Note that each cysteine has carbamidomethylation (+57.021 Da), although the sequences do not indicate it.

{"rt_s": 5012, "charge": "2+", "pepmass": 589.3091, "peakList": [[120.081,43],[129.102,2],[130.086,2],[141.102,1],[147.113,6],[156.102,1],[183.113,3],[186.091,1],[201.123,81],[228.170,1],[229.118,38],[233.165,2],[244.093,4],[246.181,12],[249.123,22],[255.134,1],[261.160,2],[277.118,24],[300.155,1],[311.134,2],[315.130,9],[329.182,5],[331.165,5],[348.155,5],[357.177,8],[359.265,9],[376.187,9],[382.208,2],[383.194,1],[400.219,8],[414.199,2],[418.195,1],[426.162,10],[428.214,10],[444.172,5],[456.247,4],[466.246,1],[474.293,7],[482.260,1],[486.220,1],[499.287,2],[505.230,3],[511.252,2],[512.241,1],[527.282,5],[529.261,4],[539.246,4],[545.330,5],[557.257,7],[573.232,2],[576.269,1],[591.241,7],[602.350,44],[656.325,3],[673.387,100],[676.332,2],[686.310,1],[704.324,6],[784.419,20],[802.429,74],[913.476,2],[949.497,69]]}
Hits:
- DLFEAGADIVK - 99%
Calculated monoisotopic mass: 1176.6027 Da; Intensity explained: 86%; Bond coverage: 9 of 10; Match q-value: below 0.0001; Precursor neutral mass: 1176.604 Da; Residues the ladder does not order: D1-L2
Peak assignments:
m/z 147.113: y1+
m/z 246.181: y2+
m/z 359.265: y3+
m/z 474.293: y4+
m/z 545.330: y5+
m/z 602.350: y6+
m/z 673.387: y7+
m/z 802.429: y8+
m/z 949.497: y9+
m/z 229.118: b2+
m/z 376.187: b3+
m/z 505.230: b4+
m/z 576.269: b5+
m/z 704.324: b7+
m/z 129.102: y1-H2O+
m/z 130.086: y1-NH3+
m/z 228.170: y2-H2O+
m/z 784.419: y8-H2O+
m/z 466.246: y9-H2O++
m/z 686.310: b7-H2O+
m/z 201.123: a2+
m/z 676.332: a7+
m/z 233.165: LF-CO internal
m/z 244.093: GAD internal
m/z 249.123: FE-CO internal
m/z 261.160: LF internal
m/z 277.118: FE internal
m/z 300.155: ADI internal
m/z 315.130: AGAD internal
m/z 348.155: FEA internal
m/z 357.177: GADI internal
m/z 120.081: imm F

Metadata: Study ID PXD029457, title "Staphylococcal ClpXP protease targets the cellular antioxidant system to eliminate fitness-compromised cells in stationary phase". Taxonomy: Staphylococcus aureus. Protease: trypsin. MS instrument: Orbitrap Fusion Lumos.